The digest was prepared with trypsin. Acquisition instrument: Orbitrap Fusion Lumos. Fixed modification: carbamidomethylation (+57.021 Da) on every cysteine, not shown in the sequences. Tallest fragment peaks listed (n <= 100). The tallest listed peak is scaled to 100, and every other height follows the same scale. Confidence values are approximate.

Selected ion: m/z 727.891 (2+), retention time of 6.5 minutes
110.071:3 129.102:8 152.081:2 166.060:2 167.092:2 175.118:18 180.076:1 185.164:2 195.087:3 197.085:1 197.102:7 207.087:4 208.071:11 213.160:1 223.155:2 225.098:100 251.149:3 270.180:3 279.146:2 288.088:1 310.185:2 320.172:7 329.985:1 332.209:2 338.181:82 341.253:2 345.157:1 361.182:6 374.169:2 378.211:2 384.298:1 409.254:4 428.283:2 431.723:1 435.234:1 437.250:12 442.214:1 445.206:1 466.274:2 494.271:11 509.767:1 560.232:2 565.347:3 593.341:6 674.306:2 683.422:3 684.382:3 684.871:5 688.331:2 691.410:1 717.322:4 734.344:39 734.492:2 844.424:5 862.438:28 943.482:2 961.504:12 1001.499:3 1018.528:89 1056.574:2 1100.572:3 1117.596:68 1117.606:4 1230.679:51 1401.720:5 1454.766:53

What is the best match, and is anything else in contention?
- SHLVGVKPFEADR, 99%

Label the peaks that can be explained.
immonium H at 110.071, y1 at 175.118, internal LV-CO at 185.164, a2 at 197.102, b2-H2O at 207.087, internal LV at 213.160, internal HL-CO at 223.155, b2 at 225.098, internal HL at 251.149, internal LVG at 270.180, a3 at 310.185, b3-H2O at 320.172, b3 at 338.181, y3 at 361.182, internal PFE at 374.169, a4 at 409.254, y7²⁺ at 431.723, b4 at 437.250, internal PFEA at 445.206, a5 at 466.274, b5 at 494.271, y9²⁺ at 509.767, internal PFEAD at 560.232, a6 at 565.347, b6 at 593.341, y6-NH3 at 717.322, y6 at 734.344, y7-H2O at 844.424, y7 at 862.438, y8 at 961.504, y9-NH3 at 1001.499, y9 at 1018.528, y10-NH3 at 1100.572, y10 at 1117.596, y11 at 1230.679, precursor at 1454.766

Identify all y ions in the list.
y1, y3, y6, y7, y8, y9, y10 and y11.

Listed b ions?
b2, b3, b4, b5 and b6.

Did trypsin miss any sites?
No.